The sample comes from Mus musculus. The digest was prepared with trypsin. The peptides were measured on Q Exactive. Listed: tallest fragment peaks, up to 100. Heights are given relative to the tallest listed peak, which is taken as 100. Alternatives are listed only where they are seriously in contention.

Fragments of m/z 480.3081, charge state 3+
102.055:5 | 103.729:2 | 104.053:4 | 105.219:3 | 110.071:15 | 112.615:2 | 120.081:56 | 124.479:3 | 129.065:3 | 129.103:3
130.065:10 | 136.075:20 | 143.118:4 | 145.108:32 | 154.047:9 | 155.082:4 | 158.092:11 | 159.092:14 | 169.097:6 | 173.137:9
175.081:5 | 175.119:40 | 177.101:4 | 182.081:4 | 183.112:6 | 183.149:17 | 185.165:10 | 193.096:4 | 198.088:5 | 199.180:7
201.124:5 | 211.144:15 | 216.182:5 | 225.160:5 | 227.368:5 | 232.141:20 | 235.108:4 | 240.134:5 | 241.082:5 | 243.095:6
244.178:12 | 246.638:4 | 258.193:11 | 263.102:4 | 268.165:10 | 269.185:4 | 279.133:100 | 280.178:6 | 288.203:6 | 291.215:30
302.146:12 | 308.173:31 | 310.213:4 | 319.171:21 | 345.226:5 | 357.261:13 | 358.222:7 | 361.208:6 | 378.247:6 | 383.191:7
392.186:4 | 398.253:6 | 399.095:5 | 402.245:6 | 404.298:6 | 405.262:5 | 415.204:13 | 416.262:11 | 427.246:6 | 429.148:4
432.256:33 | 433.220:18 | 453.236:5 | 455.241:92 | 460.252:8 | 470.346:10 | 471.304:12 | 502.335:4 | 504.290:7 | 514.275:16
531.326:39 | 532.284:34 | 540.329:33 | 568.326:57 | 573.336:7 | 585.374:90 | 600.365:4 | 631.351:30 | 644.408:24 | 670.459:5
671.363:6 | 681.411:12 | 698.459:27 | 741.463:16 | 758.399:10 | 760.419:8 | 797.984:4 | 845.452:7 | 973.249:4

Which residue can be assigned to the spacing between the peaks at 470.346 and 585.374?
The residue matching the gap of 115.028 is aspartate (D), residue mass 115.027.

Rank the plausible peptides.
- [iTRAQ4plex]-VILDLPLVIGSR [almost certain, 99%]

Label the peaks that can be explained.
585.37,b4
175.12,y1
531.33,y5
432.26,y4
145.11,intact tag
698.46,b5
644.41,y6
319.17,y3
741.46,y7
357.26,b2
244.18,b1
302.15,y3-NH3
158.09,y1-NH3
470.35,b3
670.46,a5
216.18,a1
310.21,int PLV

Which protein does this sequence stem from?
Thioredoxin-interacting protein (Txnip, Q8BG60), residues 289 to 300.

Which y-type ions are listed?
y1, y3, y4, y5, y6 and y7.